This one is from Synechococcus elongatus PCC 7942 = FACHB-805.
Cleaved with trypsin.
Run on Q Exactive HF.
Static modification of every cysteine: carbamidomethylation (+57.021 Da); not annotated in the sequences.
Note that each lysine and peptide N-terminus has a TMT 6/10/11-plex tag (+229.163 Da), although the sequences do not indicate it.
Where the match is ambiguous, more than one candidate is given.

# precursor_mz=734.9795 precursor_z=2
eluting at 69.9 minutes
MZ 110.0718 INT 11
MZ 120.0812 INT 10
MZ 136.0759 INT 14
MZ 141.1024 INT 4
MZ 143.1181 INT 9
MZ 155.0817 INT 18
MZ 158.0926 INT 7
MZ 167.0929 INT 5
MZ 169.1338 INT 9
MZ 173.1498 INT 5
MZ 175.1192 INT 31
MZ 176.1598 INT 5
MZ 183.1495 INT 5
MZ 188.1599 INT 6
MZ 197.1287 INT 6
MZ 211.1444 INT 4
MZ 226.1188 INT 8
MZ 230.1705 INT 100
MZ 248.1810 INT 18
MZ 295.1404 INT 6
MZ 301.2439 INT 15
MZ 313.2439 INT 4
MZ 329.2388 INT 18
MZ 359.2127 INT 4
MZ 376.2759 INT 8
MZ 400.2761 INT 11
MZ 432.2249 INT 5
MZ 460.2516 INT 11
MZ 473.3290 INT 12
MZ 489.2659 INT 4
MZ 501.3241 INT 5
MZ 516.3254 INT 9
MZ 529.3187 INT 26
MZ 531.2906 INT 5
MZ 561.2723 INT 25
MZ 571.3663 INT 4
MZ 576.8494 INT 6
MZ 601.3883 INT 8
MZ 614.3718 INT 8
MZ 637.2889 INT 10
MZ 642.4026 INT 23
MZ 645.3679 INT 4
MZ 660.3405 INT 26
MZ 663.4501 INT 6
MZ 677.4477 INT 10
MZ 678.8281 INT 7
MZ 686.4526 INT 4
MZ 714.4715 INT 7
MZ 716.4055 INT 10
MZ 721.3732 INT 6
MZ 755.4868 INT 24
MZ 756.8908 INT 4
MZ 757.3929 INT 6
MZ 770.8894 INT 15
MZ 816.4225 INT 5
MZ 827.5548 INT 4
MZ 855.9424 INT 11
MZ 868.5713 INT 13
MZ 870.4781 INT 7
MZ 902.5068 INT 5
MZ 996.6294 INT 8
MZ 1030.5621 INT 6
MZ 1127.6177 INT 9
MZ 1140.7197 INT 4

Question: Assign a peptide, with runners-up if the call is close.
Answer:
1. VAELLIQKP [0.99]

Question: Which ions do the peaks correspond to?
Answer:
m/z 230.1705: whole tag
m/z 301.2439: a_1
m/z 329.2388: b_1
m/z 400.2761: b_2
m/z 473.3290: y_2
m/z 501.3241: a_3
m/z 529.3187: b_3
m/z 601.3883: y_3
m/z 642.4026: b_4
m/z 677.4477: b_8^2+
m/z 714.4715: y_4
m/z 755.4868: b_5
m/z 827.5548: y_5
m/z 868.5713: b_6
m/z 996.6294: b_7
m/z 1140.7197: y_8

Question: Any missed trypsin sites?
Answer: No missed cleavages.

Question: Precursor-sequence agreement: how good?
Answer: Computed m/z 734.9788, giving +1.0 ppm error.